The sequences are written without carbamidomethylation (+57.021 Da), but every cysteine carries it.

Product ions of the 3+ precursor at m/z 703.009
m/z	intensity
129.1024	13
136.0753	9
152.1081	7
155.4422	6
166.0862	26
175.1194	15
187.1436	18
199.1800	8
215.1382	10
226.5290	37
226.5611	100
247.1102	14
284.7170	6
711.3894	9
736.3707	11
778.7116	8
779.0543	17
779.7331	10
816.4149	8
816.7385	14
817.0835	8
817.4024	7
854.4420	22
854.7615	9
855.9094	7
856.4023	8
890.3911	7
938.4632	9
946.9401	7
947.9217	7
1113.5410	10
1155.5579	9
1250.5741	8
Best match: LTLADSQQHSEYLDLMSR
Confidence: highly likely, 90%
Mods: none
Calculated monoisotopic mass: 2106.0052 Da
Share of listed intensity explained: 18%
Backbone bonds with an ion: 5 of 17
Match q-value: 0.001
From protein: Ras-GAP domain-containing protein (FOMPIDRAFT_149416, S8FR93)
Position in protein: 1653-1670
Neutral mass: 2106.005 Da
Order taken from the database: L1-T2, A4-Q8, S10-S17
Ion assignments: 175.1194 y1; 1113.5410 y9; 1250.5741 y10; 890.3911 y15++; 946.9401 y16++; 215.1382 b2; 187.1436 a2; 136.0753 Y immonium

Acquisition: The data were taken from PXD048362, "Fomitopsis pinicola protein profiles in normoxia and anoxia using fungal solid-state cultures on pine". The sample was obtained from Fomitopsis pinicola. Proteins were proteolysed with trypsin. Instrument for these spectra: Orbitrap Exploris 480.